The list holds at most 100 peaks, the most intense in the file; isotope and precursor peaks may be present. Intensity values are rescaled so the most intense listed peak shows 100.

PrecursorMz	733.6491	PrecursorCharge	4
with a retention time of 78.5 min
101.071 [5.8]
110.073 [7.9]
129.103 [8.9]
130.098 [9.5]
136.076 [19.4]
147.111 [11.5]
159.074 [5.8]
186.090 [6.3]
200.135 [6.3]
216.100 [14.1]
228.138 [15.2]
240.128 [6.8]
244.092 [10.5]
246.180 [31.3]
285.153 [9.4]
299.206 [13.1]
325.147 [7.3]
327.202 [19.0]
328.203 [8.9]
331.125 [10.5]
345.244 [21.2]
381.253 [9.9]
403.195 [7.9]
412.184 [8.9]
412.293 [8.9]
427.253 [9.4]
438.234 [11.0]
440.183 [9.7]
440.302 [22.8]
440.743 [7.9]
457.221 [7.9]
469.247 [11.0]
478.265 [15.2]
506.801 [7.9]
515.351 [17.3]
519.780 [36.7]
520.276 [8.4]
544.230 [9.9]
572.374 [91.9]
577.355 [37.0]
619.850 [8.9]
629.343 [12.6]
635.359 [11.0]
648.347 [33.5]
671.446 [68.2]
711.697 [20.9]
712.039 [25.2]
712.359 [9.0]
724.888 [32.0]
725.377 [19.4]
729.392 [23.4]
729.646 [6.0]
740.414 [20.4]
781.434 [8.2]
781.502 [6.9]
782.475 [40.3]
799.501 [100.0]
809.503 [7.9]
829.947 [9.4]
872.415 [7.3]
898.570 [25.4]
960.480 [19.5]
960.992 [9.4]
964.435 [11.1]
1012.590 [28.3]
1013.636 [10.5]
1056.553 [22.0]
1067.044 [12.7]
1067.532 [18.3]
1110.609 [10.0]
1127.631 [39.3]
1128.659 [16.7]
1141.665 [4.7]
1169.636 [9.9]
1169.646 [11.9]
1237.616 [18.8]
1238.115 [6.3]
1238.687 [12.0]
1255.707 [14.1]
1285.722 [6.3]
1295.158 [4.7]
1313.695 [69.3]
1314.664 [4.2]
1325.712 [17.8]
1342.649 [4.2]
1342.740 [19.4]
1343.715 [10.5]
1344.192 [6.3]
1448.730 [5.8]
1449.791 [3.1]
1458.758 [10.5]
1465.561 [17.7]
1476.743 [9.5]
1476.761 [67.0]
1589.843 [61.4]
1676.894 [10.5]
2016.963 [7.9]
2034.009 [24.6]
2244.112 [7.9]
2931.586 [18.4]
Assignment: RVALHYGTGTISGYISQDNVQVGGLVVK [secure]
Modified residues: none | Mass error: +2.0 ppm | Bonds covered: 21 of 27 | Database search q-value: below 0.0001 | Measured neutral mass: 2930.567 Da
Fragment ions: 101.07 [imm(Q)], 110.07 [imm(H)], 129.10 [y1-H2O], 136.08 [imm(Y)], 147.11 [y1], 244.09 [QD internal], 246.18 [y2], 327.20 [VQV internal], 328.20 [VQV internal 13C], 331.13 [SQD internal], 345.24 [y3], 440.30 [b4], 440.74 [b8-H2O^2], 469.25 [b9-H2O^2], 478.27 [b9^2], 506.80 [y10^2], 515.35 [y5], 519.78 [b10-H2O^2], 572.37 [y6], 577.36 [b5], 619.85 [y12-NH3^2], 648.35 [b13-H2O^2], 671.45 [y7], 711.70 [b20^3], 729.39 [precursor-NH3^4], 729.65 [precursor-NH3^4 13C], 740.41 [b6], 782.48 [y8-NH3], 799.50 [y8], 829.95 [b16-H2O^2], 898.57 [y9], 960.48 [b18^2], 1056.55 [b10], 1067.04 [b20^2], 1110.61 [y11-NH3], 1127.63 [y11], 1169.65 [b11], 1237.62 [b24^2], 1238.12 [b24^2 13C], 1238.69 [b12-H2O], 1255.71 [y12], 1313.70 [b13], 1325.71 [y13-NH3], 1342.74 [y13], 1343.72 [b26^2], 1458.76 [b14-H2O], 1476.76 [b14], 1589.84 [b15], 1676.89 [b16], 2016.96 [b19-NH3], 2034.01 [b19], 2244.11 [b21-NH3]

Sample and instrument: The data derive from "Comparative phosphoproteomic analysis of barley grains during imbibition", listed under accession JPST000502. Enzymatic digestion was performed using trypsin. Measured on TripleTOF 5600.